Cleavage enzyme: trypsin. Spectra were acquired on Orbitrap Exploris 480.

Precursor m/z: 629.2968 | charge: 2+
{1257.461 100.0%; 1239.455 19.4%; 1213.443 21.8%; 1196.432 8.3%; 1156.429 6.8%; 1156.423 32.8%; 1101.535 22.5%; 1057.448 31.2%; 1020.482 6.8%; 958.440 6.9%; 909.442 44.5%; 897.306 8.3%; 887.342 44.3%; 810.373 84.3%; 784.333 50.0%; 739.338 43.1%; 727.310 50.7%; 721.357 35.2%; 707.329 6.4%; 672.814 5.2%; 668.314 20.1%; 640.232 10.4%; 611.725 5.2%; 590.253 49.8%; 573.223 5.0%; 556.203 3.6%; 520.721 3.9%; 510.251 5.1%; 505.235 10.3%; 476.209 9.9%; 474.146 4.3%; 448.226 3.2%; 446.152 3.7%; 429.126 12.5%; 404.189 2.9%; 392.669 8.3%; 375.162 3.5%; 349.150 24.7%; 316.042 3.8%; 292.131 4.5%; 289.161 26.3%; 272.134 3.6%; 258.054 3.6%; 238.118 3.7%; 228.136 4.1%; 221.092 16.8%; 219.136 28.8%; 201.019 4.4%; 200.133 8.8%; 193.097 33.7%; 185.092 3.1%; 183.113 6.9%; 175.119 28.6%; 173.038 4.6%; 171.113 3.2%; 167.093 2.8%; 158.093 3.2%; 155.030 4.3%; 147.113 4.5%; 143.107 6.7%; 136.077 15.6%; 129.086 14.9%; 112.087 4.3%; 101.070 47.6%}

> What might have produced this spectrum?
GYQVAAYTDNR 0.99

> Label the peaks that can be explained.
101.07 is imm(Q) | 112.09 is imm(R-NH3) | 136.08 is imm(Y) | 158.09 is y1-NH3 | 175.12 is y1 | 193.10 is a2 | 221.09 is b2 | 272.13 is y2-NH3 | 289.16 is y2 | 349.15 is b3 | 404.19 is y3 | 505.24 is y4 | 510.25 is y9-H2O++ | 739.34 is y6 | 810.37 is y7 | 909.44 is y8 | 1020.48 is y9-NH3

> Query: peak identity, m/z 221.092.
For m/z 221.092, the assignment is b2: the first 2 residues (GY), charge 1+.

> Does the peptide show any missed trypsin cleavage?
There are none.